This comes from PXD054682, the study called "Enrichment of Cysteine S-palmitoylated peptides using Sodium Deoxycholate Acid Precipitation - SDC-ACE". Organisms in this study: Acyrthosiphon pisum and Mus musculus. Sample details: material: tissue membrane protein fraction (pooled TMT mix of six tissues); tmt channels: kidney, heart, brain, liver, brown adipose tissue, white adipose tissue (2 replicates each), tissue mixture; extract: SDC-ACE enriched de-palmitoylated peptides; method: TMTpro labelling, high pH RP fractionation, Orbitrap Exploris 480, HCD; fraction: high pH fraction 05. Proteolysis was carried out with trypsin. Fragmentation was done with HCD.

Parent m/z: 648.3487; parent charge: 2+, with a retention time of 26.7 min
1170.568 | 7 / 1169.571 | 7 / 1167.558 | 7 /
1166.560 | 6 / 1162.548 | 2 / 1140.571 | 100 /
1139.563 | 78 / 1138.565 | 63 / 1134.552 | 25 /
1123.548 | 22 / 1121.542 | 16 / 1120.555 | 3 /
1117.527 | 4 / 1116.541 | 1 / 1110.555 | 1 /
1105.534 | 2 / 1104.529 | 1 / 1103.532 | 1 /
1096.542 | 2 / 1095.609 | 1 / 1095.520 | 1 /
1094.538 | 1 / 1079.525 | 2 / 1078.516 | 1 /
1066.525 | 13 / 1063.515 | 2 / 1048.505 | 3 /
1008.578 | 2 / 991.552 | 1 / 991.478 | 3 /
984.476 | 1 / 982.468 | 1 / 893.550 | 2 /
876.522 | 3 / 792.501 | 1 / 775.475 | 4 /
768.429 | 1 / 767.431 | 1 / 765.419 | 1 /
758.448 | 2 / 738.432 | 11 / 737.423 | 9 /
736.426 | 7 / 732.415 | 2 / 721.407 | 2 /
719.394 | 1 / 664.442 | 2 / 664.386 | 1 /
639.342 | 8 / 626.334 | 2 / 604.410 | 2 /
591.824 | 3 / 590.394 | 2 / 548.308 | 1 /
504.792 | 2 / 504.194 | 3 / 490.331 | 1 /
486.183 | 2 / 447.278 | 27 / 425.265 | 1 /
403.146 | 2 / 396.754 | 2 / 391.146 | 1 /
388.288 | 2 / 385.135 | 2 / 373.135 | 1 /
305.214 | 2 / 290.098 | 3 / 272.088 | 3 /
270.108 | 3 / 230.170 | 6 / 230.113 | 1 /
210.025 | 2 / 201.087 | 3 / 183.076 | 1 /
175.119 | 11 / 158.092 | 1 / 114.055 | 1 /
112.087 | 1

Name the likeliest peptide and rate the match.
[+42.0106]-ASSDTQGK[+304.2071]R
Confidence in the match: firm

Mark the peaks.
447.278 [y5++] | 175.119 [y1+] | 639.342 [precursor-H2O++] | 775.475 [y4-NH3+] | 591.824 [y8++] | 201.087 [b2+] | 876.522 [y5-NH3+] | 504.194 [b5+] | 270.108 [b3-H2O+] | 893.550 [y5+] | 486.183 [b5-H2O+] | 305.214 [whole tag] | 504.792 [y6++] | 403.146 [b4+] | 590.394 [y2-NH3+] | 385.135 [b4-H2O+] | 664.442 [y3+] | 1008.578 [y6+] | 396.754 [y4++] | 112.087 [imm R-NH3] | 792.501 [y4+] | 548.308 [y7++] | 114.055 [b1+] | 991.552 [y6-NH3+] | 1095.609 [y7+] | 158.092 [y1-NH3+] | 183.076 [b2-H2O+]

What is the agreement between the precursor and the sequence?
The theoretical value, m/z 648.3474, yields a relative error of +2.1 ppm.

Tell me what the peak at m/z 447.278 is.
Peak m/z 447.278 -> y5++: the last 5 residues (TQGKR), charge 2+.

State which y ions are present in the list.
y1, y3, y4, y5, y6, y7 and y8.

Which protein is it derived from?
Kynurenine 3-monooxygenase (Kmo, Q91WN4, Mus musculus), residues 2 to 10.